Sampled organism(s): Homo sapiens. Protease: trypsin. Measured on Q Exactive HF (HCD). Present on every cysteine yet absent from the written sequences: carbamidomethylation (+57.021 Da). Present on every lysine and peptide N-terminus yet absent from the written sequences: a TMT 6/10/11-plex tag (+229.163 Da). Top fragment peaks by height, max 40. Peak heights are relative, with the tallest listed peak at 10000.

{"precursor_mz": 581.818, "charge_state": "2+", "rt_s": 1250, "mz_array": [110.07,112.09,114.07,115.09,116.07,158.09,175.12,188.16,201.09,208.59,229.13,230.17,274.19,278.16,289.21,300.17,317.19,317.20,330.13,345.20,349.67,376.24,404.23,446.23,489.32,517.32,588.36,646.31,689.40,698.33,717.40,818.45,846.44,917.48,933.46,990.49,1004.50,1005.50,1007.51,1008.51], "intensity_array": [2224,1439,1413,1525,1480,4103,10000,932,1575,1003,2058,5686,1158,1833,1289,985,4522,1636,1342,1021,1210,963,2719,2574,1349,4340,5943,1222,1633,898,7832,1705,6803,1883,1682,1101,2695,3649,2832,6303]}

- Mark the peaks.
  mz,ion
175.12,y1+
317.19,y3+
446.23,y4+
646.31,y6+
317.20,b1+
404.23,b2+
517.32,b3+
588.36,b4+
717.40,b5+
846.44,b6+
917.48,b7+
158.09,y1-NH3+
229.13,y2-NH3+
300.17,y3-NH3+
289.21,a1+
376.24,a2+
489.32,a3+
689.40,a5+
818.45,a6+
201.09,AE internal
330.13,AEE internal
112.09,Imm-R-NH3
230.17,cleaved tag

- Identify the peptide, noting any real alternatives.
  SSLAEEAAR
Estimated confidence: 99%
Lower-ranked matches: none